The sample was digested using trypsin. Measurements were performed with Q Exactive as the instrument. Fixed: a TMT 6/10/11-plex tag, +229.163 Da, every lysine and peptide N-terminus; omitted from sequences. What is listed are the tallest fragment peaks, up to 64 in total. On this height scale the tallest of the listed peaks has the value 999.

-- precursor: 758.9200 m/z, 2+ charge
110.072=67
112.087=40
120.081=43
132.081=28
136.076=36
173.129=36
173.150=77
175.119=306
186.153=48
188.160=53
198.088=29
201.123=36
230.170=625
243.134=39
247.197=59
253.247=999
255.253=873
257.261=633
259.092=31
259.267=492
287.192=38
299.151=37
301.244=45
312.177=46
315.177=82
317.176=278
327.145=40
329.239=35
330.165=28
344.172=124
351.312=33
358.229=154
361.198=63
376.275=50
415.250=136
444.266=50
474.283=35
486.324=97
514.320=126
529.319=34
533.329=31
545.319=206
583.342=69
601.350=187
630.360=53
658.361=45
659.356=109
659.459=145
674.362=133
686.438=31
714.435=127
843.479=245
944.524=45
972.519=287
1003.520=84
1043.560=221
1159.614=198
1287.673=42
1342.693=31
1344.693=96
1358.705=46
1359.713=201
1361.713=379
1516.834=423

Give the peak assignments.
whole tag = 230.170, prec = 1516.834, y1 = 175.119, b7 = 972.519, b6 = 843.479, b8 = 1043.560, y4 = 545.319, y10 = 1159.614, b4 = 601.350, b1 = 358.229, b2 = 415.250, y5 = 674.362, b5 = 714.435, b3 = 514.320, y2-NH3 = 344.172, a3 = 486.324, y8 = 1003.520, b4-H2O = 583.342, y2 = 361.198, a7 = 944.524, Imm-R-NH3 = 112.087, y3 = 474.283, a5 = 686.438, int(SLE) = 330.165

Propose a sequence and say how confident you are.
#1 QGVSLEEALWR, confident, 99%

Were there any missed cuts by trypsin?
Missed sites: 0.

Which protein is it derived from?
Isocitrate lyase (KIW84_036285, A0A9D4Y472, Pisum sativum), residues 171 to 181.